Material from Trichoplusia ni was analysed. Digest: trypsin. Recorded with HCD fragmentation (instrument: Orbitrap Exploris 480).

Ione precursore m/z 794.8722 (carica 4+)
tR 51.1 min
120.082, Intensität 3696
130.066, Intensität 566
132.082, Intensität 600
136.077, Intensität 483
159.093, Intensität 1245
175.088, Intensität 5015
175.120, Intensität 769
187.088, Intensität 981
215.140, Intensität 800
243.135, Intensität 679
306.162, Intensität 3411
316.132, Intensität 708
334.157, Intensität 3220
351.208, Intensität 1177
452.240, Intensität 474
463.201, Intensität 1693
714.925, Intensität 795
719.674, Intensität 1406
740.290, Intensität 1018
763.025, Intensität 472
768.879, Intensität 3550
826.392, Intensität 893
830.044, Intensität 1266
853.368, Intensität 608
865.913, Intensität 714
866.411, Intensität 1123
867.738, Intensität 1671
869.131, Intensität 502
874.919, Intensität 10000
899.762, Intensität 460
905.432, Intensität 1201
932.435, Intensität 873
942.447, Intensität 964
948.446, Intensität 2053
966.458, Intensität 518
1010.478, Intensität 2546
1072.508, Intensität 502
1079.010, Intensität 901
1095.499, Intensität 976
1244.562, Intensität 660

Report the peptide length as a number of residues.
27 amino acid residues.

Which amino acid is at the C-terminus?
R, arginine.

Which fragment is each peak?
{"y1": 175.120, "y5^2+": 351.208, "y7^2+": 452.240, "y13^2+": 768.879, "y14^2+": 826.392, "y15^2+": 874.919, "y16^2+": 932.435, "y18^2+": 1010.478, "y19^2+": 1079.010, "y19^3+": 719.674, "y22^2+": 1244.562, "y22^3+": 830.044, "y23^3+": 867.738, "y24^3+": 905.432, "y25^3+": 948.446, "b2": 334.157, "b3": 463.201, "y9-NH3": 1072.508, "y15-H2O^2+": 865.913, "y15-NH3^2+": 866.411, "a2": 306.162, "internal EI-CO": 215.140, "internal EI": 243.135, "internal WE": 316.132, "Imm-F": 120.082, "Imm-Y": 136.077, "Imm-W": 159.093}

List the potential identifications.
FWEIISDEHGVDPN(+0.98)GNYIGESDLQRER
How sure: 0.98

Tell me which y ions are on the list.
y1, y5, y7, y13, y14, y15, y16, y18, y19, y22, y23, y24 and y25.